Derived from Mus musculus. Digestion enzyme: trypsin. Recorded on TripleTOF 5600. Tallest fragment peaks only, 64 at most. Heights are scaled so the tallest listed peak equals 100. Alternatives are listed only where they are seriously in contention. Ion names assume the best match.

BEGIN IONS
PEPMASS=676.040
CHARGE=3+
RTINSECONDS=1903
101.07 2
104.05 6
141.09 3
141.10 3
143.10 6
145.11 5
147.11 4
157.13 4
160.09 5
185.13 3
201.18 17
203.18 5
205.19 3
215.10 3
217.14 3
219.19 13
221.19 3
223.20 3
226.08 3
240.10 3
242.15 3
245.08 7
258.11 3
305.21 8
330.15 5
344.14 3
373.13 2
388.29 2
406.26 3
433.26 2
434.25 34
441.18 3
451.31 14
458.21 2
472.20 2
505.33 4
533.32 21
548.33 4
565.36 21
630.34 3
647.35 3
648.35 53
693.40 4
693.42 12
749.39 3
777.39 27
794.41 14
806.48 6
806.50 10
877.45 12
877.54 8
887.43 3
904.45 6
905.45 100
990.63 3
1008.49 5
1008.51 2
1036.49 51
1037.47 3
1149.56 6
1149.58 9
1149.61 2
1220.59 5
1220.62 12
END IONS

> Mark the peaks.
451.31 (y1 +K[iTRAQ8plex]); 565.36 (y2 +N); 693.42 (y3 +Q); 806.50 (y4 +I); 877.54 (y5 +A); 990.63 (y6 +L); 434.25 (b1 +[iTRAQ8plex]-E); 533.32 (b2 +V); 648.35 (b3 +D); 777.39 (b4 +E); 905.45 (b5 +Q); 1036.49 (b6 +M); 1149.58 (b7 +L); 1220.62 (b8 +A); 548.33 (y2-NH3); 630.34 (b3-H2O); 887.43 (b5-H2O); 406.26 (a1); 505.33 (a2); 215.10 (internal VD); 240.10 (internal EQ-H2O); 245.08 (internal DE); 258.11 (internal EQ); 344.14 (internal VDE); 373.13 (internal DEQ); 472.20 (internal VDEQ); 101.07 (imm Q); 104.05 (imm M); 305.21 (whole tag)

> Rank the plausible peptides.
[iTRAQ8plex]-EVDEQMLAIQNK[iTRAQ8plex] [confident]